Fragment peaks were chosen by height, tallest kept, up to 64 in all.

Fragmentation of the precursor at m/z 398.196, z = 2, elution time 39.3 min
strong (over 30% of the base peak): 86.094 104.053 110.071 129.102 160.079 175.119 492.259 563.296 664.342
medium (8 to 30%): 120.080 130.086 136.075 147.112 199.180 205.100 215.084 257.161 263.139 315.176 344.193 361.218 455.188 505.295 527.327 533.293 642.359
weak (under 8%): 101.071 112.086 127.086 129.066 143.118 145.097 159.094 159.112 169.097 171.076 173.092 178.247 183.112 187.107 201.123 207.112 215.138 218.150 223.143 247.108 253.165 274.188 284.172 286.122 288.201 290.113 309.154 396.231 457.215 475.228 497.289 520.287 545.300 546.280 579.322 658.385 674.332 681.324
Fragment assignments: y_1 175.119, y_2 274.188, y_3 361.218, y_4 492.259, y_5 563.296, y_6 664.342, y_2-NH3 257.161, y_3-NH3 344.193, y_4-NH3 475.228, b_2-H2O 215.084, b_3-H2O 286.122, a_2 205.100, internal TA-CO 145.097, internal SV-CO 159.112, internal SV-H2O 169.097, internal TA 173.092, internal SV 187.107, immonium M 104.053, immonium R-NH3 112.086
What it could be:
  MTAMSVR (0.99)
PTMs: none; Calculated monoisotopic mass: 794.3779 Da; Share of listed intensity explained: 46%

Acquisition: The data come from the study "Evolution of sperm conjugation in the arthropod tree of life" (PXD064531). Sample details: organism: Cuerna striata; material: spermatostyles (pooled from several males); extract: SDS-PAGE gel slice, in-gel tryptic digest; fraction: gel slice 3. Peptides were generated by digestion with trypsin. Run on Orbitrap Fusion Lumos.